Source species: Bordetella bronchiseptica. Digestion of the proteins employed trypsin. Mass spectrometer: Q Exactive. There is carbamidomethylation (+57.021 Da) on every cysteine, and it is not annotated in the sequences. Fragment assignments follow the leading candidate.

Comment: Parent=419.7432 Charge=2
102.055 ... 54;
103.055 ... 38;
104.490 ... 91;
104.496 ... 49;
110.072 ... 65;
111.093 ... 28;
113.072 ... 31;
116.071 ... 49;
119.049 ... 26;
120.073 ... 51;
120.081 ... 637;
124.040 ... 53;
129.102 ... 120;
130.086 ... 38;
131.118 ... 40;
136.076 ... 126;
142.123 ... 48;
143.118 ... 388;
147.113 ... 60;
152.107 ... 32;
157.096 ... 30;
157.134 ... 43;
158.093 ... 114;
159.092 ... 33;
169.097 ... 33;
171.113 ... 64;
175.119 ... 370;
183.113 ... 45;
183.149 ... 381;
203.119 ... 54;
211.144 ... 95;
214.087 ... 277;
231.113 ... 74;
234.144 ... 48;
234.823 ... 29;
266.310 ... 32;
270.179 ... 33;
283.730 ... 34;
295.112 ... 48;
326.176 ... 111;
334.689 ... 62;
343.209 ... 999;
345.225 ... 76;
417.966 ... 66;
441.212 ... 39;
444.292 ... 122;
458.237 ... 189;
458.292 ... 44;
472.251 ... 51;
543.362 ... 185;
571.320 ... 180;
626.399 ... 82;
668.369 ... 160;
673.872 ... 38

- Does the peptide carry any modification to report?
  No modification to report.

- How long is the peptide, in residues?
  Peptide length = 8 residues.

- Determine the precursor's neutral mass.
  (m/z − 1.00728) × 2 = 837.472 Da.

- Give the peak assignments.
  343.209 is y3; 143.118 is a2; 183.149 is internal-LP-CO; 175.119 is y1; 458.237 is y4; 571.320 is y5; 668.369 is y6; 158.093 is y1-NH3; 326.176 is y6-NH3++; 211.144 is internal-LP; 171.113 is b2; 334.689 is y6++; 441.212 is y4-NH3; 169.097 is internal-PA

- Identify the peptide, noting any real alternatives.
  GLPLDPAR
Confidence: 99%